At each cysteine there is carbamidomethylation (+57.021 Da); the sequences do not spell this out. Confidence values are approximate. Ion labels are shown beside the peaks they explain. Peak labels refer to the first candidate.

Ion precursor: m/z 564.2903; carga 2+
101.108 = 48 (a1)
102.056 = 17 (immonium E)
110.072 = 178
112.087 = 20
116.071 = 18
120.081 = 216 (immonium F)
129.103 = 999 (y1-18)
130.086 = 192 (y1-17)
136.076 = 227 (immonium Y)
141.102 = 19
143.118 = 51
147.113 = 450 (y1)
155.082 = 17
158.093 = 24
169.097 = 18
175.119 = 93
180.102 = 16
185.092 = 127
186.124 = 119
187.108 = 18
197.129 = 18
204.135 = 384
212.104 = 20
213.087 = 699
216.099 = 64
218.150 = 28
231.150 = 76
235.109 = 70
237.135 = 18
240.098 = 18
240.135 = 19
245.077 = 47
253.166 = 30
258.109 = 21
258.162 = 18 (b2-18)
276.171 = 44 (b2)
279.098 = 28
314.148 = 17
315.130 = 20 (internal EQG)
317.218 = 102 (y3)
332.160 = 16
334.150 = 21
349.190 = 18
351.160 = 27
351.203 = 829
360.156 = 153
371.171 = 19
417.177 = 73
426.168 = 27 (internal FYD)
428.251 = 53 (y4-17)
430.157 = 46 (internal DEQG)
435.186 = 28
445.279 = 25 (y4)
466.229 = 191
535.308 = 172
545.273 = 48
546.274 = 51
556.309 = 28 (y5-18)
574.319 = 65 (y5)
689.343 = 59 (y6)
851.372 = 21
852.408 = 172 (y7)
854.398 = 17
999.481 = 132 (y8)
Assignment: KFYDEQGIK
ID confidence: 0.95
Lower-ranked matches: none
PTMs: none
Molecular formula: C52H78N12O16
Calculated mass: 1126.5659 Da
Error: +0.2 ppm
Protein's organism: Neurospora crassa
Neutral mass: 1126.566 Da

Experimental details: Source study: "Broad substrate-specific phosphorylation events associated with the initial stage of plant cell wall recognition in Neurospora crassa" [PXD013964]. Species sampled: Neurospora crassa. Protease: trypsin. Measured on Q Exactive.